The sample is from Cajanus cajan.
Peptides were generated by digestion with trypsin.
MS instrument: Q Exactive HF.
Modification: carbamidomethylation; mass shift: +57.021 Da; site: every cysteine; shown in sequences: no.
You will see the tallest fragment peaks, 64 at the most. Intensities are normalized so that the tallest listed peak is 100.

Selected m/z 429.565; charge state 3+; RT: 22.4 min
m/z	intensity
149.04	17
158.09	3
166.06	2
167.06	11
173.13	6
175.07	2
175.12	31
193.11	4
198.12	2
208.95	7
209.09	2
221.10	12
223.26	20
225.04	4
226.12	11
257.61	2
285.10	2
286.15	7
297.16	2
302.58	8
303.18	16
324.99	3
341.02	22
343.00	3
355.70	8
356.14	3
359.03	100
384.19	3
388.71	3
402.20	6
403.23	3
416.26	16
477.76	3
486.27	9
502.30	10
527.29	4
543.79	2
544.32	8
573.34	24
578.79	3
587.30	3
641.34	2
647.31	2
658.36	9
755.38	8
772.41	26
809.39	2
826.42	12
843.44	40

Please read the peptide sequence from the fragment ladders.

The 3+ precursor ion, m/z 429.565, has neutral mass 1285.673 Da.

y series, C-terminal end first, starting from the mass of water plus a proton (19.018):
y1 175.12: +156.10 = R
y2 303.18: +128.06 = Q
y3 416.26: +113.08 = L/I
y4 544.32: +128.06 = Q
y5 658.36: +114.04 = N
y6 772.41: +114.05 = N
y7 843.44: +71.03 = A
Whole peptide (MH+) minus the last y ion: 443.24 = residues not identified by this step

Partial sequence: [443.24]ANNQLQR. Mass does not tell L from I, so L stands for either.

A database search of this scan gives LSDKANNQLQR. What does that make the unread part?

443.24 = LSDK (calculated 443.238)
The peptide's calculated mass is 1285.674 Da.

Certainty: confident, 99%
Assigned peaks:
mz,ion
158.09,y1-NH3
173.13,a2
175.12,y1
286.15,y2-NH3
303.18,y2
402.20,internal SDKA
416.26,y3
477.76,y8-NH3++
486.27,y8++
527.29,y4-NH3
543.79,y9++
544.32,y4
578.79,y10-NH3++
587.30,y10++
641.34,y5-NH3
658.36,y5
755.38,y6-NH3
772.41,y6
826.42,y7-NH3
843.44,y7